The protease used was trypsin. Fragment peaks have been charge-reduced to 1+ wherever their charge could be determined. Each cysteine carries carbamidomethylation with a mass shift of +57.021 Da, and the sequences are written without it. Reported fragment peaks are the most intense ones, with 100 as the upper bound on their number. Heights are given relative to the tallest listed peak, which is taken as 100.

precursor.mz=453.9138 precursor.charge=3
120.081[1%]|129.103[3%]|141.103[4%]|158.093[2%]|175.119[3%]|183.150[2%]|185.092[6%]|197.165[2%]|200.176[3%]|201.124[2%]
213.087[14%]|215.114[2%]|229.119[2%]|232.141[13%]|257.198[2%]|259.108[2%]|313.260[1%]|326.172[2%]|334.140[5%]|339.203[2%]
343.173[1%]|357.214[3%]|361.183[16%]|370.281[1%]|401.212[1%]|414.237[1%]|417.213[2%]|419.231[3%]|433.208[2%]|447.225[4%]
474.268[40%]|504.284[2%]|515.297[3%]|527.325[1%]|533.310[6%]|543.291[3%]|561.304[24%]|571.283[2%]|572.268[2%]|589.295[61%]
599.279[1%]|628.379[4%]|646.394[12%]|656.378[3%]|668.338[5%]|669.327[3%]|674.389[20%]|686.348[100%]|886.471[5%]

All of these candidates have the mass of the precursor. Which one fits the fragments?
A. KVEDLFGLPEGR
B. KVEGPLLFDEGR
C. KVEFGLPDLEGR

Answer C: KVEFGLPDLEGR. Matched b and y ions by option: 4 for A, 5 for B and 11 for C.

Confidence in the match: 0.99
Annotation: imm F 120.081; y1-NH3 158.093; y1 175.119; int PD-CO 185.092; a2 200.176; int VE-CO 201.124; int PD 213.087; y2-NH3 215.114; int VE 229.119; y2 232.141; int LPD 326.172; int EFG 334.140; b3-H2O 339.203; y3-H2O 343.173; b3 357.214; y3 361.183; int VEFG 433.208; int EFGL 447.225; y4 474.268; b4 504.284; a5 533.310; b5-H2O 543.291; b5 561.304; y5-H2O 571.283; y5-NH3 572.268; y5 589.295; a6 646.394; b6-H2O 656.378; y6-H2O 668.338; y6-NH3 669.327; b6 674.389; y6 686.348; b8 886.471